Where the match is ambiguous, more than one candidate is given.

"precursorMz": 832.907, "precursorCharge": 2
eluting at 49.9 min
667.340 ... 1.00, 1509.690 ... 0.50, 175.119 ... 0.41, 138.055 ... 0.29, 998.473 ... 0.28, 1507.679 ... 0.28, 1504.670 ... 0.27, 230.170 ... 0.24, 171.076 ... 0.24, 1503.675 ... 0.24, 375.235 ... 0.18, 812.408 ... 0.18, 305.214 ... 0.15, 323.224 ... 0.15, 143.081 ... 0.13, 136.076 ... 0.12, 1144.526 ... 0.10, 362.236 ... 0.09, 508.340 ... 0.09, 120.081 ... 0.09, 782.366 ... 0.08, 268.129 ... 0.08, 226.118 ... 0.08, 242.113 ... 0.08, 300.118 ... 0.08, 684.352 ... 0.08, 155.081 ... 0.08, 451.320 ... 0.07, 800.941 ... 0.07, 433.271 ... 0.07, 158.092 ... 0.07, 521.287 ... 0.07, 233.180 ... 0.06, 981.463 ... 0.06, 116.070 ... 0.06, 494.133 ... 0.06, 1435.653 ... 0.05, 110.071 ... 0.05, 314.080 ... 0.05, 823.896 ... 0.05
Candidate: (+304.21)-SEYQADYESLR, probability 0.99
Calculated mass: 1663.8014 Da
Explained intensity: 44%
Bond coverage: 7 of 10
Neutral mass: 1663.799 Da
Explained peaks: 136.076 -> immonium Y | 158.092 -> y1-NH3 | 175.119 -> y1 | 305.214 -> intact tag | 375.235 -> y3 | 521.287 -> b2 | 667.340 -> y5 | 684.352 -> b3 | 782.366 -> y6 | 812.408 -> b4 | 823.896 -> precursor-H2O++ | 981.463 -> y8 | 998.473 -> b6 | 1144.526 -> y9

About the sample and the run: Sample from Homo sapiens. The protein sample was treated with trypsin for digestion. Instrument: Orbitrap Exploris 480 (fragmentation by HCD).